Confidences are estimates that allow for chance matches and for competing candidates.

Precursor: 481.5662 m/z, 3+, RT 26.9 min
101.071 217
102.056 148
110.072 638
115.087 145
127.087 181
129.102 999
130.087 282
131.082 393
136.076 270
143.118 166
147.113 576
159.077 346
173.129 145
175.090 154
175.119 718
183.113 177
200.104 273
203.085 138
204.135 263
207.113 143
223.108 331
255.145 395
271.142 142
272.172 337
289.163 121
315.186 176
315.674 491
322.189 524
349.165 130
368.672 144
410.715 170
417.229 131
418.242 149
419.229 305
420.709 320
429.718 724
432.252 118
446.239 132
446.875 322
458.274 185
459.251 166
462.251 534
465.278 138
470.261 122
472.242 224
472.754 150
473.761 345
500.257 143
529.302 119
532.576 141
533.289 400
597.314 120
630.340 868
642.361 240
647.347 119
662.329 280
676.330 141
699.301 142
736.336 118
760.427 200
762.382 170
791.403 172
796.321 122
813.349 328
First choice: KGHSSDSNPAIC(+71.04)R (confidence 0.90)
Error: +2.5 ppm; Backbone bonds with an ion: 6 of 12; Organism: Homo sapiens; Measured neutral mass: 1441.677 Da
Ions assigned: y5 at 630.34, y1 at 175.12, imm. H at 110.07, y3 at 462.25, y5++ at 315.67, y4 at 533.29, b8 at 813.35, b7 at 699.30, y2 at 349.17, b8-NH3 at 796.32

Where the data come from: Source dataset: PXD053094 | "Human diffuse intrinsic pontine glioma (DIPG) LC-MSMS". The analysed material came from Homo sapiens. The sample: material: anti-Flag immunoprecipitate from whole-cell lysate; extract: Flag affinity pull-down, SDS-PAGE gel bands. Digested with trypsin. The fragmentation method was HCD, and the measurements were made on Q Exactive HF.